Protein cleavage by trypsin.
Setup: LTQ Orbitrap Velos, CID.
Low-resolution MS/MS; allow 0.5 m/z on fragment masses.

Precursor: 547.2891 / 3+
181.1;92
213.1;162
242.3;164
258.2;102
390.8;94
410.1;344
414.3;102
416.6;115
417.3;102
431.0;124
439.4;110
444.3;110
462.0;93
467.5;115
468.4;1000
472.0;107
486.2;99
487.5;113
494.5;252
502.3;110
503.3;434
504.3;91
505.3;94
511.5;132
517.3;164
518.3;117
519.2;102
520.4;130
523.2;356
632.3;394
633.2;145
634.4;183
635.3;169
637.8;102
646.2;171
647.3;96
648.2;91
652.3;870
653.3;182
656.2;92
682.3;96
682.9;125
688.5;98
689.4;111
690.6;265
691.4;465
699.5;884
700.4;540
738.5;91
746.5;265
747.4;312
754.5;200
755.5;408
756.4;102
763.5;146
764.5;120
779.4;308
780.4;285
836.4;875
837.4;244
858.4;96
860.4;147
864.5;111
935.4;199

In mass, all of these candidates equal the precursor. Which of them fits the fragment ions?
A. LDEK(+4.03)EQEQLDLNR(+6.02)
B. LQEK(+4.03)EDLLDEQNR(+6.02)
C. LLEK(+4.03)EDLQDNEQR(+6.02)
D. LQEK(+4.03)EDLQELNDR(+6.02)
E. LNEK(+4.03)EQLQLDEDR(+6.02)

D
b and y ion matches: 7 for A, 14 for B, 3 for C, 16 for D and 8 for E.

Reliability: secure, 99%
Peak identities:
* 181.1 = y1 +R(+6.02)
* 410.1 = y3 +ND
* 523.2 = y4 +L
* 652.3 = y5 +E
* 390.8 = y6++ +Q
* 503.3 = b4
* 632.3 = b5 +E
* 747.4 = b6 +D
* 860.4 = b7 +L
* 431.0 = b7++
* 505.3 = y4-H2O or y8++
* 504.3 = b4 isotope
* 633.2 = b5 isotope
* 653.3 = y5 isotope